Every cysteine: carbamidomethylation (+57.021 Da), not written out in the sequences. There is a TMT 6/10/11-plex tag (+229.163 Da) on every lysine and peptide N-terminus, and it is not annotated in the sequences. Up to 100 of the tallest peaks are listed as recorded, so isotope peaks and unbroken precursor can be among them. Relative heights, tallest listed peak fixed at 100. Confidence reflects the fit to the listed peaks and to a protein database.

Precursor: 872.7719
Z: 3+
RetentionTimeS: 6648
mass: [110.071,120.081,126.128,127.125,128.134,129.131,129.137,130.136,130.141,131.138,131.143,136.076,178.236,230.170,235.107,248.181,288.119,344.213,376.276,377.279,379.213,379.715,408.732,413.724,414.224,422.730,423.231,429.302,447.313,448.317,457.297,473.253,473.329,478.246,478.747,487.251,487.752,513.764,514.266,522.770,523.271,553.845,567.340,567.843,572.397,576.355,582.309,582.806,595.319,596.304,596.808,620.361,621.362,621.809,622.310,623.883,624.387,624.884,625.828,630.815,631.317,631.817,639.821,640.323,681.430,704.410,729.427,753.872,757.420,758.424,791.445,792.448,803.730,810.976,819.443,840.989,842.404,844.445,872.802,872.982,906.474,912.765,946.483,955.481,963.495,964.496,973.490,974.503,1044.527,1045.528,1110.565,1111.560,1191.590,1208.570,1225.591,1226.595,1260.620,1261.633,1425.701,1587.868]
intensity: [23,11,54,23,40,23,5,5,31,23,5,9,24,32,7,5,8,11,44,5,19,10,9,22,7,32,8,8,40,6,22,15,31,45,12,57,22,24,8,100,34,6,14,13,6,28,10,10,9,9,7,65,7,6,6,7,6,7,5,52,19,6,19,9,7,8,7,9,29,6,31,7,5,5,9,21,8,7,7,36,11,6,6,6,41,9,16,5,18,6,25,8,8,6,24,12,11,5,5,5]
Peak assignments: {"110.07": "imm(H)", "120.08": "imm(F)", "126.13": "tag reporter", "127.13": "tag reporter", "128.13": "tag reporter", "129.13": "tag reporter", "129.14": "tag reporter", "130.14": "tag reporter", "130.14": "tag reporter", "131.14": "tag reporter", "131.14": "tag reporter", "136.08": "imm(Y)", "230.17": "cleaved tag", "235.11": "int FS", "288.12": "int SEA", "344.21": "b1", "376.28": "y1", "377.28": "y1 iso1", "379.21": "b4++", "379.72": "b4++ iso1", "413.72": "b5-H2O++", "414.22": "b5-H2O++ iso1", "422.73": "b5++", "423.23": "b5++ iso1", "429.30": "a2", "447.31": "y2", "448.32": "y2 iso1", "457.30": "b2", "478.25": "b6-H2O++", "478.75": "b6-H2O++ iso1", "487.25": "b6++", "487.75": "b6++ iso1", "513.76": "b7-H2O++", "514.27": "b7-H2O++ iso1", "522.77": "b7++", "523.27": "b7++ iso1", "576.36": "y3", "596.30": "b8++", "596.81": "b8++ iso1", "620.36": "b3", "621.36": "b3 iso1", "630.82": "b9-H2O++", "631.32": "b9-H2O++ iso1", "631.82": "b9-H2O++ iso2", "639.82": "b9++", "640.32": "b9++ iso1", "704.41": "y4", "729.43": "a4", "753.87": "b11++", "757.42": "b4", "758.42": "b4 iso1", "791.45": "y5", "792.45": "y5 iso1", "844.45": "b5", "906.47": "y6", "955.48": "b6-H2O", "963.50": "y7", "964.50": "y7 iso1", "973.49": "b6", "1044.53": "b7", "1045.53": "b7 iso1", "1110.57": "y8", "1111.56": "y8 iso1", "1191.59": "b8", "1208.57": "y9-NH3", "1225.59": "y9", "1226.60": "y9 iso1", "1260.62": "b9-H2O", "1261.63": "b9-H2O iso1", "1425.70": "y11"}
Suggested sequence: NLYHSEAFSIN[Deamidated]FGDSQEAK
Certainty: 0.99
Other possibilities: none
Calculated monoisotopic mass: 2615.2909 Da
Intensity explained: 82%
Bonds covered: 18 of 18
From protein: Serpin domain-containing protein (SERPINA4, A0ABI7Y024)
Protein's organism: Felis catus
Precursor neutral mass: 2615.294 Da
Residues the ladder does not order: none

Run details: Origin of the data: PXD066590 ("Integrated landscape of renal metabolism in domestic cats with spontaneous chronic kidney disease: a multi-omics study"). In terms of species, the sample is from Felis catus. Conditions of this sample: material: kidney medulla. Proteins were digested with trypsin. Instrument for these spectra: Orbitrap Fusion Lumos.